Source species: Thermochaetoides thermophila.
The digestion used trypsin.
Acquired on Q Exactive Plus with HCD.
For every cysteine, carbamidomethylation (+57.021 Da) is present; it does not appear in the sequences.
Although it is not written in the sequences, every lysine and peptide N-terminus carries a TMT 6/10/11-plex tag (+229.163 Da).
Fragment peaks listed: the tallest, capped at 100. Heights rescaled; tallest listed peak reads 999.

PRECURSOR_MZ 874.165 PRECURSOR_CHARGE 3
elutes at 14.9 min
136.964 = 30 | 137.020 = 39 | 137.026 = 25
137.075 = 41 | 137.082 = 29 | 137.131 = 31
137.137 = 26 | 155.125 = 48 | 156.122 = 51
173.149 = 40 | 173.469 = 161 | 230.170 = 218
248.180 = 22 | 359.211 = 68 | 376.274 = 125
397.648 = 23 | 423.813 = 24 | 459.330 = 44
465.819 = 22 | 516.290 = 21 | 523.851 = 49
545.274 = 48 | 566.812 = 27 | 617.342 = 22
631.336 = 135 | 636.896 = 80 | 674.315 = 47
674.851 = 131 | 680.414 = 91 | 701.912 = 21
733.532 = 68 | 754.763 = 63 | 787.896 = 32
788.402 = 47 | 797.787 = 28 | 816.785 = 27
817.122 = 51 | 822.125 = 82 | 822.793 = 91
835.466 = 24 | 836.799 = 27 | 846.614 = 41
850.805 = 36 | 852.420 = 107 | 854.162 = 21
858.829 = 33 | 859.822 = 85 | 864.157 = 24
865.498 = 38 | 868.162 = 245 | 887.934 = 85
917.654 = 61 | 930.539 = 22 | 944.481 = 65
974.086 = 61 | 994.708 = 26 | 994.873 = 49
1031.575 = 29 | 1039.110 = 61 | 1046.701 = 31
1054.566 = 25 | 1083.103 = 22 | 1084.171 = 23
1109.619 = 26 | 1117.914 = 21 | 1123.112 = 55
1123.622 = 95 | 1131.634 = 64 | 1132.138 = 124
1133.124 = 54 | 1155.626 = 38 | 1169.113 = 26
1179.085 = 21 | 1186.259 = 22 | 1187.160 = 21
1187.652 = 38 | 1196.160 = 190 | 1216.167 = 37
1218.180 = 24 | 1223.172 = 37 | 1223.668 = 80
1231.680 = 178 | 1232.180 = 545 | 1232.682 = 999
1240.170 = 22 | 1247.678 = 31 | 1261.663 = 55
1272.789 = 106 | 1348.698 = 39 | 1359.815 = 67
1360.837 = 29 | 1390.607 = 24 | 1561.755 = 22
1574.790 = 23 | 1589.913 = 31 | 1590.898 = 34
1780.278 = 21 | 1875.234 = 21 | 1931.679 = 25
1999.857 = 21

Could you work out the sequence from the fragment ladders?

Converting the precursor at m/z 874.165 (3+) to neutral mass gives 2619.473 Da.

From a start of water plus a proton (19.018), the y ions read from the C-terminal end:
y1 376.274: +357.256 = K(+229.16)
y2 733.532: +357.258 = K(+229.16)
y3 846.614: +113.082 = L/I
y4 917.654: +71.040 = A
y5 1046.701: +129.047 = E
y7 1272.789: +226.088 = possibly E + P (order not shown)
y8 1359.815: +87.026 = S
y10 1589.913: +230.098 = possibly E + T, or M + V (order not shown)
Step from the last y ion to MH+: 1030.57 = a gap of unknown composition

b series, reading in from the N-terminus, initial value a proton (1.007):
b1 359.211: +358.204 = E with the terminal +229.16
b? 545.274: +186.063 = possibly W, or A + D, or E + G (order not shown)
b? 674.315: +129.041 = E
b? 1031.575: +357.260 = K(+229.16)
b? 1261.663: +230.088 = possibly E + T (order not shown)
b? 1348.698: +87.035 = S
b? 1574.790: +226.092 = possibly E + P (order not shown)

Reading, N- to C-terminus: E[gap 186.063]EK[gap 230.088]S[gap 226.092]EALKK (unresolved stretches are given as masses). Any L could be I.

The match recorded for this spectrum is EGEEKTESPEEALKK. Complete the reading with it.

GE weighs 186.064, for the gap of 186.063.
TE weighs 230.090, for the gap of 230.088.
PE weighs 226.095, for the gap of 226.092.
Whole peptide: calculated 2619.478 Da, measured 2619.473.

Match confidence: 0.99
Interpreted peaks: {"intact tag": 230.170, "b1": 359.211, "y1": 376.274, "y3++": 423.813, "y4++": 459.330, "b5++": 516.290, "y5++": 523.851, "b3": 545.274, "b6++": 566.812, "b7++": 631.336, "y7++": 636.896, "b4": 674.315, "b8++": 674.851, "y8++": 680.414, "y2": 733.532, "y14+++": 754.763, "b10++": 787.896, "b10++ 13C": 788.402, "y3": 846.614, "b11++": 852.420, "prec-H2O+++": 868.162, "b12++": 887.934, "y4": 917.654, "b13++": 944.481, "y11++": 974.086, "b5": 1031.575, "y5": 1046.701, "b14++": 1123.112, "b14++ 13C": 1123.622, "y14++": 1131.634, "y14++ 13C": 1132.138, "b7": 1261.663, "y7": 1272.789, "b8": 1348.698, "y8": 1359.815, "b10": 1574.790, "y10": 1589.913}